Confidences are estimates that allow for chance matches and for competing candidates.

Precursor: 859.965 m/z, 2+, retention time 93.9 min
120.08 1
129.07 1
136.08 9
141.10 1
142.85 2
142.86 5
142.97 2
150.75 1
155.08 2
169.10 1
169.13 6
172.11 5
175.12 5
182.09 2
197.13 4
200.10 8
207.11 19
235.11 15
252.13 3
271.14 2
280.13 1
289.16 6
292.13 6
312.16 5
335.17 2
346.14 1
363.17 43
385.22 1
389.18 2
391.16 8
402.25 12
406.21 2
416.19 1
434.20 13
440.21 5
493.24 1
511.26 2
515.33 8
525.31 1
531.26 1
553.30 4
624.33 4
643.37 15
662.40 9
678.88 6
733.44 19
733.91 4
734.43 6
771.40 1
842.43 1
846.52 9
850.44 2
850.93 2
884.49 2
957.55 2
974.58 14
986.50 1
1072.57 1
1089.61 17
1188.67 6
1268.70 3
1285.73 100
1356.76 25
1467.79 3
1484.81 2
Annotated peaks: 175.12 = y1 +R, 289.16 = y2 +N, 402.25 = y3 +L, 515.33 = y4 +I, 662.40 = y5 +F, 733.44 = y6 +A, 846.52 = y7 +I, 974.58 = y8 +Q, 1089.61 = y9 +D, 1188.67 = y10 +V, 1285.73 = y11 +P, 643.37 = y11(2+), 1356.76 = y12 +A, 678.88 = y12(2+), 1484.81 = y13 +Q, 235.11 = b2 +AY, 363.17 = b3 +Q, 434.20 = b4 +A, 531.26 = b5 +P, 385.22 = y3-NH3, 957.55 = y8-NH3, 1072.57 = y9-NH3, 1268.70 = y11-NH3, 1467.79 = y13-NH3, 733.91 = y13-H2O(2+), 346.14 = b3-NH3, 416.19 = b4-H2O, 207.11 = a2, 335.17 = a3, 406.21 = a4, 141.10 = int AP-CO, 169.10 = int AP, 169.13 = int PV-CO, 172.11 = int QA-CO, 197.13 = int PV, 200.10 = int QA, 292.13 = int YQ, 312.16 = int PVD, 440.21 = int PVDQ, 553.30 = int PVDQI, 624.33 = int PVDQIA, 120.08 = Imm-F, 136.08 = Imm-Y
Ranking:
#1 AYQAPVDQIAFILNR, firm
PTMs: none | Monoisotopic mass: 1717.9152 Da | Intensity explained: 89% | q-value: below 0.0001 | Species: Paracoccus denitrificans | Observed mass: 1717.915 Da | Residues the ladder does not order: A1-Y2

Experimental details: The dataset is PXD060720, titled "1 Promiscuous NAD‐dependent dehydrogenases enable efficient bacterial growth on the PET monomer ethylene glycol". Source species: Paracoccus denitrificans SD1. Experimental condition: material: cells. Digestion of the proteins employed trypsin. The measurements used Orbitrap Exploris 480 as the mass spectrometer and HCD for fragmentation.